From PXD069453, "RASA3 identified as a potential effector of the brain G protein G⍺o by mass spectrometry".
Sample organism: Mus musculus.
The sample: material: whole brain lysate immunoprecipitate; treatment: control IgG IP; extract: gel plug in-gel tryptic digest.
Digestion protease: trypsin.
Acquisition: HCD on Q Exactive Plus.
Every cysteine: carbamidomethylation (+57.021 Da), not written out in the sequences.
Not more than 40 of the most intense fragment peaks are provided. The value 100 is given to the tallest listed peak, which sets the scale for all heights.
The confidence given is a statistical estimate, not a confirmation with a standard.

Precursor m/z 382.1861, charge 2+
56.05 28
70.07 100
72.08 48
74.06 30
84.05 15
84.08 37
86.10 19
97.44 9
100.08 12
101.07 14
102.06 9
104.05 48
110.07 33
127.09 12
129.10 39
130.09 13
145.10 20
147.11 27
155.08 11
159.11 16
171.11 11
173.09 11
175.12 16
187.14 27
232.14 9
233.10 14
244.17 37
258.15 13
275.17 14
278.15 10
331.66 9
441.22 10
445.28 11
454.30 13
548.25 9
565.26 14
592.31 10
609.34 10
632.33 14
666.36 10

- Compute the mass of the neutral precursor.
  First m/z − 1.00728, then × 2: 762.358 Da.

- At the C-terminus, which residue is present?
  Lysine, written K.

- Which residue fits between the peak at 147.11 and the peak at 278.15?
  gap=131.04; residue=methionine (M); residue mass=131.04

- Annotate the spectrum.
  [(70.07, "immonium P"), (74.06, "a1"), (84.05, "immonium E-H2O"), (84.08, "immonium K-NH3"), (102.06, "immonium E"), (104.05, "immonium M"), (129.10, "y1-H2O"), (130.09, "y1-NH3"), (147.11, "y1"), (171.11, "a2"), (278.15, "y2"), (331.66, "y6++"), (565.26, "y5")]

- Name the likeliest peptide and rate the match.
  {"TPTGEMK": "confident"}

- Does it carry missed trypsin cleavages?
  No site was missed.

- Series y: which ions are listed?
  y1, y2, y5 and y6.

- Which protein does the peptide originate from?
  Myosin light chain 4 (Myl4, P09541), residues 62 to 68.